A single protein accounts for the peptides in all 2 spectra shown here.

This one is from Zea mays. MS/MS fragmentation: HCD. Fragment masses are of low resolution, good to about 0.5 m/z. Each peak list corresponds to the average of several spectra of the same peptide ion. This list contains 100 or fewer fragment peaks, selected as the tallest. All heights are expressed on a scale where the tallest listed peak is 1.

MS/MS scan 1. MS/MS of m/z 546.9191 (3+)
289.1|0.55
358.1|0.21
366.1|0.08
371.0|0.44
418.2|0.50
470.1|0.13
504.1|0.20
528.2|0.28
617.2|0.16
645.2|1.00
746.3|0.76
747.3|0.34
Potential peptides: {"EMQDIEFTVQENR": 0.99}
Explained peaks:
y2+: 289.1
b3-H2O+: 371.0
y3+: 418.2
b4+: 504.1
y4-H2O+: 528.2
b5+: 617.2
y5+: 645.2
y6+: 746.3
y6+ isotope: 747.3

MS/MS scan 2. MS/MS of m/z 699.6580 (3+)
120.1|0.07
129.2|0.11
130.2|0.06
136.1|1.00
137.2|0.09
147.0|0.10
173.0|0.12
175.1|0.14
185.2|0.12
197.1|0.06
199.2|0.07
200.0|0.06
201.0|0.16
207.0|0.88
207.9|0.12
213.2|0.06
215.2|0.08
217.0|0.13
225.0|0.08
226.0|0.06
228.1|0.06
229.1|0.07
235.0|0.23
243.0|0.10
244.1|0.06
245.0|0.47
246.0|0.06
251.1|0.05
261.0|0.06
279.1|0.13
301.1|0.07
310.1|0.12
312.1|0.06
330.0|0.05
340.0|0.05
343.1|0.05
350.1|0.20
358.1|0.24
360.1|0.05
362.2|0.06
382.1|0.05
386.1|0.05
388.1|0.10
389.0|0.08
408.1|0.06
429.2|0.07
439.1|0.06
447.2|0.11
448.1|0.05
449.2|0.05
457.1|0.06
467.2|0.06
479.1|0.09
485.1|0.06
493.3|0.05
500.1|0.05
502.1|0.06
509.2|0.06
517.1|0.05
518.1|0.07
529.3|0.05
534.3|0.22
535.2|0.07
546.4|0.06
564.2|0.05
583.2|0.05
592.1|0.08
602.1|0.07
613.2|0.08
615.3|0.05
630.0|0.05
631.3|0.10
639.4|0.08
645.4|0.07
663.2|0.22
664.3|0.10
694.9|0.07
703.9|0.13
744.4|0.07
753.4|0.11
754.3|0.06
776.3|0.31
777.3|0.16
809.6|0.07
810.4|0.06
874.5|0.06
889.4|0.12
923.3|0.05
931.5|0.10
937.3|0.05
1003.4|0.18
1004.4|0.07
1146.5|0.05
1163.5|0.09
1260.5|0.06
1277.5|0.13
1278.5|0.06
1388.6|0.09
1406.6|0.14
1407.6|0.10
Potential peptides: {"AYDELVENC(cam)NILESHYK": 0.99}
Explained peaks:
Y immonium: 136.1
y1+: 147.0
a2+: 207.0
b2-H2O+: 217.0
b2+: 235.0
y2+: 310.1
b3+: 350.1
y3-H2O+: 429.2
y3+: 447.2
b4+: 479.1
y4-NH3+: 517.1
y4+: 534.3
y4+ isotope: 535.2
a5+: 564.2
y10++: 639.4
y5+: 663.2
y5+ isotope: 664.3
y11++: 703.9
y12++: 753.4
y6+: 776.3
y6+ isotope: 777.3
y14++: 874.5
y7+: 889.4
y8+: 1003.4
y9-NH3+: 1146.5
y9+: 1163.5
y10-NH3+: 1260.5
y10+: 1277.5
y10+ isotope: 1278.5
y11+: 1406.6
y11+ isotope: 1407.6

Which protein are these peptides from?
Pyruvate, phosphate dikinase 1, chloroplastic (PPDK1, P11155).

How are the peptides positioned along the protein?
AYDELVENCNILESHYK (375-391), EMQDIEFTVQENR (392-404).

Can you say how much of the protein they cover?
30 of 947 residues; coverage 3%.